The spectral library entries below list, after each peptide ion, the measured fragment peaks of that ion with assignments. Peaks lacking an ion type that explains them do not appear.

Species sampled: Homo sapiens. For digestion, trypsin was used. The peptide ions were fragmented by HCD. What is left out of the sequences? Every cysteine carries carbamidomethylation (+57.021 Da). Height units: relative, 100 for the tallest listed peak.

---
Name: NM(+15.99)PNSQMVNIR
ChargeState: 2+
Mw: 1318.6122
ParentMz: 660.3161
mass: [175.12,198.09,212.10,245.06,262.09,288.20,402.25,501.32,520.77,521.26,529.78,603.30,628.31,632.36,760.42,847.45,961.49,1040.53,1041.52,1058.54]
rel_int: [4,4,4,8,27,2,6,4,2,2,21,3,4,6,4,11,6,2,5,100]
ion: ["y1","b2-CH4SO","PN internal","b2-NH3","b2","y2","y3","y4","y9-H2O++","y9-NH3++","y9++","y10++","prec-CH4SO++","y5","y6","y7","y8","y9-H2O","y9-NH3","y9"]
Conf.: very high

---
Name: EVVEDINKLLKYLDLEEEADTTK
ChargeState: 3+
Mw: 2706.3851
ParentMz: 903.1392
mass: [129.10,130.09,136.08,147.11,201.12,211.11,229.12,243.14,248.16,310.18,328.19,344.15,349.21,464.24,535.27,554.25,664.32,714.40,793.36,922.40,1022.55,1035.49,1040.57,1135.64,1150.51,1153.65,1190.62,1240.15,1263.59,1426.66]
rel_int: [55,11,16,12,100,16,69,10,11,27,10,35,34,18,28,15,22,10,22,35,14,53,14,11,51,16,12,12,39,35]
ion: ["y1-H2O","y1-NH3","imm(Y)","y1","a2","b2-H2O","b2","LE internal","y2","b3-H2O","b3","VED internal","y3","y4","y5","b5-H2O","y6","b12-NH3++","y7","y8","b17++","y9","b9","b10-H2O","y10","b10","y20++","y21++","y11","y12"]
Conf.: very high

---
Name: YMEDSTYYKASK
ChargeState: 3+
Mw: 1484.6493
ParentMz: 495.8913
mass: [102.06,104.05,129.10,130.09,136.08,147.11,267.12,305.18,474.25,587.27,596.27,661.80,759.40]
rel_int: [14,9,27,8,100,14,21,7,6,14,5,11,6]
ion: ["imm(E)","imm(M)","y1-H2O","y1-NH3","imm(Y)","y1","a2","y3","y8++","y10-H2O++","y10++","y11++","y6"]
Conf.: very high